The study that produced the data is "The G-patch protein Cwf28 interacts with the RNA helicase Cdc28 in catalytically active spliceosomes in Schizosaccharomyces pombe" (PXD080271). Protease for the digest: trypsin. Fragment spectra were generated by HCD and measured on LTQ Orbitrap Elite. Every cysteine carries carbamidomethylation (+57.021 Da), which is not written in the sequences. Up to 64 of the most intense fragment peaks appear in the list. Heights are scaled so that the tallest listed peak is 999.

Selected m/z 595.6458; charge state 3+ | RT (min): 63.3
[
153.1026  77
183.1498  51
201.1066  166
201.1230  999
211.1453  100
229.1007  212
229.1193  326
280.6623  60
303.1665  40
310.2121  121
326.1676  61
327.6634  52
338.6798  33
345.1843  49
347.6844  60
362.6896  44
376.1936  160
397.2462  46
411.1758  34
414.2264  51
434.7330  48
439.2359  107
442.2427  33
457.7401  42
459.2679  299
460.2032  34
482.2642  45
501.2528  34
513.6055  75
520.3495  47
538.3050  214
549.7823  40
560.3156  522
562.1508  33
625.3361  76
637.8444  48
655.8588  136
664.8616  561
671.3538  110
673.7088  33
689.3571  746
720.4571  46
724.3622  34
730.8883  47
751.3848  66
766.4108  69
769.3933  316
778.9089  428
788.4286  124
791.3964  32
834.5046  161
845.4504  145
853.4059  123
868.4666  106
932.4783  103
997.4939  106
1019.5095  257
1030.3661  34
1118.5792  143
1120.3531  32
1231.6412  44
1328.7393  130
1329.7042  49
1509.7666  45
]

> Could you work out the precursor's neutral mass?
Take the m/z, subtract 1.00728, multiply what remains by 3, and you get 1783.916 Da.

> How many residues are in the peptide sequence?
17 residues.

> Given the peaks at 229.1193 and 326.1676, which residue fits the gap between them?
gap=97.0483; residue=proline (P); residue mass=97.0528

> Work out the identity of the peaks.
| m/z | ion |
|---|---|
| 183.1498 | internal-IP-CO |
| 201.1066 | internal-PM-CO |
| 201.1230 | a_2 |
| 211.1453 | internal-IP |
| 229.1007 | internal-PM |
| 229.1193 | b_2 |
| 280.6623 | y_5 2+ |
| 310.2121 | internal-PLV |
| 326.1676 | b_3 |
| 345.1843 | y_6 2+ |
| 397.2462 | internal-PLVS |
| 414.2264 | y_8-H2O 2+ |
| 439.2359 | internal-IPMP |
| 442.2427 | y_4-NH3 |
| 457.7401 | y_9-H2O 2+ |
| 459.2679 | y_4 |
| 501.2528 | y_10-H2O 2+ |
| 538.3050 | internal-PMPLV |
| 560.3156 | y_5 |
| 625.3361 | internal-PMPLVS |
| 655.8588 | y_13-H2O 2+ |
| 664.8616 | y_13 2+ |
| 671.3538 | y_6-H2O |
| 689.3571 | y_6 |
| 766.4108 | b_7 |
| 778.9089 | y_15 2+ |
| 788.4286 | y_7 |
| 845.4504 | y_8 |
| 932.4783 | y_9 |
| 997.4939 | b_10 |
| 1019.5095 | y_10 |
| 1118.5792 | y_11 |
| 1231.6412 | y_12 |
| 1328.7393 | y_13 |

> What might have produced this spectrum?
DIPMPLVSSGVETGNLR
Estimated probability: 99%

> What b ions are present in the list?
b2, b3, b7 and b10.

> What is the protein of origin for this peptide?
Elongator complex protein 3 (elp3, O14023), residues 365 to 381.